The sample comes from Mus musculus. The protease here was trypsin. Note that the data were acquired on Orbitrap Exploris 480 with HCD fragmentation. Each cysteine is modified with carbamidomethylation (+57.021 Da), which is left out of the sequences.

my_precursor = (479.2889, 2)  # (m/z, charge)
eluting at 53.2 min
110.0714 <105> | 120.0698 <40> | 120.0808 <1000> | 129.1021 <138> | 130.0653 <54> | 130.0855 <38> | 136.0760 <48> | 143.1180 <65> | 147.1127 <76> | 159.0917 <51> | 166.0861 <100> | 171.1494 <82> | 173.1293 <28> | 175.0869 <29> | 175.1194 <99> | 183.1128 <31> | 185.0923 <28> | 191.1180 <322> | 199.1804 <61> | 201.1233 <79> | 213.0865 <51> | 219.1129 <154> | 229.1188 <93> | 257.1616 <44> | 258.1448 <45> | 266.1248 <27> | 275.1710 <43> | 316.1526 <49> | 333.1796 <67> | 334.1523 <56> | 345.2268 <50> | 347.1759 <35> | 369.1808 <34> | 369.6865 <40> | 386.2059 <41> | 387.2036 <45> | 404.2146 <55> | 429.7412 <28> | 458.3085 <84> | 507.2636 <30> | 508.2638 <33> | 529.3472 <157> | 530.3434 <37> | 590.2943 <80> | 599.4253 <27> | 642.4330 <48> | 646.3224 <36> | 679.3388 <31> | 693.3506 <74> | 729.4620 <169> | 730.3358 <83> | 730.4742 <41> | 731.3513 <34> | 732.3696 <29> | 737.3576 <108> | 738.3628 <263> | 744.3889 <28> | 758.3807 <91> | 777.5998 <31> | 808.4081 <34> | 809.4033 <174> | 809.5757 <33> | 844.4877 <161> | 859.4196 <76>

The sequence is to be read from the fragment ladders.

The precursor is at m/z 479.2889, its charge is 2+, and its neutral mass is 956.563 Da.

y ladder as read from the C-terminus, with water plus a proton (19.018) as the base:
y1 175.1194: +156.1016 = R
y3 345.2268: +170.1074 = possibly A + V, or G + L/I (order not shown)
y4 458.3085: +113.0817 = L/I
y5 529.3472: +71.0387 = A
y6 642.4330: +113.0858 = L/I
y7 729.4620: +87.0290 = S
y8 844.4877: +115.0257 = maybe D
End of the y ladder to MH+: 113.08 = L/I

Reading from the N-terminal end, the b series starts at a proton (1.007):
b2 229.1188: +228.1115 = possibly D + L/I, or E + V, or M + P (order not shown)
b3 316.1526: +87.0338 = S

Reading, N- to C-terminus: L[gap 115.0257]SLAL[gap 170.1074]R (unresolved stretches are given as masses). Leu and Ile weigh the same, so both are written L.

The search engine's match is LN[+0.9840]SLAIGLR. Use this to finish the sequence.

115.0257 = N[+0.9840] (calculated 115.027)
170.1074 = GL (calculated 170.106)
Whole peptide: calculated 956.565 Da, measured 956.563.

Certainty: 99%
Fragment matches: [(175.12, "y1"), (345.23, "y3"), (458.31, "y4"), (529.35, "y5"), (642.43, "y6"), (729.46, "y7"), (844.49, "y8"), (229.12, "b2"), (316.15, "b3"), (201.12, "a2")]